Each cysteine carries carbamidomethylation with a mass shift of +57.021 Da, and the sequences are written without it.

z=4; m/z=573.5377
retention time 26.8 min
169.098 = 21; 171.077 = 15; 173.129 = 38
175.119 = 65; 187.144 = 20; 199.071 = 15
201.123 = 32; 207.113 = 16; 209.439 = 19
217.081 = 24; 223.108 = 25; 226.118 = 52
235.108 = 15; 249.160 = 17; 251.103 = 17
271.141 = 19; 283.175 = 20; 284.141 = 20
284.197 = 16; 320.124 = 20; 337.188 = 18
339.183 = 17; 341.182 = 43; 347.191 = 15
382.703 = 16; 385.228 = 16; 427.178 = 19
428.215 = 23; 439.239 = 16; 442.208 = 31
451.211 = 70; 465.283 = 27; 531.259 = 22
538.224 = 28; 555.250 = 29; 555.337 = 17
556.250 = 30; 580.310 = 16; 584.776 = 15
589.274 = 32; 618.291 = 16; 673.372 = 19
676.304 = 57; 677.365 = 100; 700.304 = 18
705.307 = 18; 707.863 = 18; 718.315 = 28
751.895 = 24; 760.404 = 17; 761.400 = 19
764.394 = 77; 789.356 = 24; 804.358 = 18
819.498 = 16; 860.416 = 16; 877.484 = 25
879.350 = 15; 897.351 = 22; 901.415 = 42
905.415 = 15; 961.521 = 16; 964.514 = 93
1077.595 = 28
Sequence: QSNNKYAASSYLSLSPDKW(kyn)K
Confidence: high, 90%
PTMs: oxidation to kynurenine on W19
Molecular formula: C101H155N27O34
Theoretical neutral mass: 2290.1230 Da
Precursor error: -0.6 ppm
Cleavages seen: 9 of 19
Measured neutral mass: 2290.122 Da
Annotated peaks:
169.098 = 21 <y2^2>; 171.077 = 15 <?>; 173.129 = 38 <?>
175.119 = 65 <?>; 187.144 = 20 <?>; 199.071 = 15 <b2-NH3>
201.123 = 32 <?>; 207.113 = 16 <?>; 209.439 = 19 <?>
217.081 = 24 <?>; 223.108 = 25 <?>; 226.118 = 52 <?>
235.108 = 15 <?>; 249.160 = 17 <?>; 251.103 = 17 <?>
271.141 = 19 <?>; 283.175 = 20 <?>; 284.141 = 20 <?>
284.197 = 16 <?>; 320.124 = 20 <?>; 337.188 = 18 <y2>
339.183 = 17 <y5^2>; 341.182 = 43 <PDK internal>; 347.191 = 15 <?>
382.703 = 16 <y6^2>; 385.228 = 16 <?>; 427.178 = 19 <?>
428.215 = 23 <SPDK internal>; 439.239 = 16 <y7^2>; 442.208 = 31 <?>
451.211 = 70 <?>; 465.283 = 27 <y3>; 531.259 = 22 <PDKW(kyn) internal>
538.224 = 28 <?>; 555.250 = 29 <b5-NH3>; 555.337 = 17 <?>
556.250 = 30 <?>; 580.310 = 16 <y4>; 584.776 = 15 <?>
589.274 = 32 <?>; 618.291 = 16 <?>; 673.372 = 19 <?>
676.304 = 57 <?>; 677.365 = 100 <y5>; 700.304 = 18 <?>
705.307 = 18 <?>; 707.863 = 18 <y12^2>; 718.315 = 28 <b6-NH3>
751.895 = 24 <?>; 760.404 = 17 <?>; 761.400 = 19 <?>
764.394 = 77 <y6>; 789.356 = 24 <b7-NH3>; 804.358 = 18 <?>
819.498 = 16 <?>; 860.416 = 16 <?>; 877.484 = 25 <y7>
879.350 = 15 <?>; 897.351 = 22 <?>; 901.415 = 42 <?>
905.415 = 15 <b17-NH3^2>; 961.521 = 16 <?>; 964.514 = 93 <y8>
1077.595 = 28 <y9>

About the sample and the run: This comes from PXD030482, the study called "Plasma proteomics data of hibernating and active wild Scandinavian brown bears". The origin of the sample is Ursus arctos arctos. Plasma proteomics of wild subadult Scandinavian brown bears sampled during hibernation (winter) and in the active state (summer). Paired winter and summer samples from the same bears allow identification of proteins linked to hibernation physiology. Sample conditions: material: blood plasma (EDTA); extract: 50K MWCO filter permeate. The peptides result from digestion with trypsin. Fragment spectra were generated by HCD and measured on Q Exactive HF.